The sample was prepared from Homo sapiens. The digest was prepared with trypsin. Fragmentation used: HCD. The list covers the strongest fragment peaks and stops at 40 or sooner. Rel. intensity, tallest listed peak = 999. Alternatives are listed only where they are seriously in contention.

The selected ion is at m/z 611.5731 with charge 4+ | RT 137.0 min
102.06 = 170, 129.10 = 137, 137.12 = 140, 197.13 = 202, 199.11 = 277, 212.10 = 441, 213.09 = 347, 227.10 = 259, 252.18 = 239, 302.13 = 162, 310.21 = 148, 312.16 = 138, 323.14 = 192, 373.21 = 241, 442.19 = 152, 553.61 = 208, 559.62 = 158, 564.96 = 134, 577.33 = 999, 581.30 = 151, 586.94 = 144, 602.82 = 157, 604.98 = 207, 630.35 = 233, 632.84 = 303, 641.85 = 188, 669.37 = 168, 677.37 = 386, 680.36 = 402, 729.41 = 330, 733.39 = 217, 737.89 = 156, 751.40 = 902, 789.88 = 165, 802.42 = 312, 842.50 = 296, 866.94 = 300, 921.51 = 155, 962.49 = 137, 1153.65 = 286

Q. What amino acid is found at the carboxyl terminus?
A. That is lysine (K).

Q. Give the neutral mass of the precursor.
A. 2442.263 Da, obtained as 4 × (m/z − 1.00728).

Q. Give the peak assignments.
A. 373.21 is y(3); 630.35 is y(5); 729.41 is y(6); 842.50 is y(7); 1153.65 is y(10); 577.33 is y(10)^2; 641.85 is y(11)^2; 677.37 is y(12)^2; 564.96 is y(15)^3; 197.13 is b(2); 310.21 is b(3); 680.36 is b(7); 751.40 is b(8); 962.49 is b(10); 129.10 is y(1)-H2O; 632.84 is y(11)-H2O^2; 733.39 is b(8)-H2O; 199.11 is EP-CO internal; 212.10 is PN internal; 213.09 is PD internal; 227.10 is EP internal; 312.16 is PDV internal; 442.19 is PSADA internal; 581.30 is PLPSAD internal; 102.06 is imm E

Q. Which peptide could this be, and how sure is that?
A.
  VPLPSADAPNQAEPDVLVEKPEK: high

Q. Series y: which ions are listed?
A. y3, y5, y6, y7, y10, y11, y12 and y15.

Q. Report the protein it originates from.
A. PDZ domain-containing protein 8 (PDZD8, Q8NEN9), residues 599 to 621.

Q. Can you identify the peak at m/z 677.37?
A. Peak at m/z 677.37, assigned y(12)^2: the last 12 residues (AEPDVLVEKPEK), charge 2+.

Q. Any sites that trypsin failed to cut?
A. Count: 0.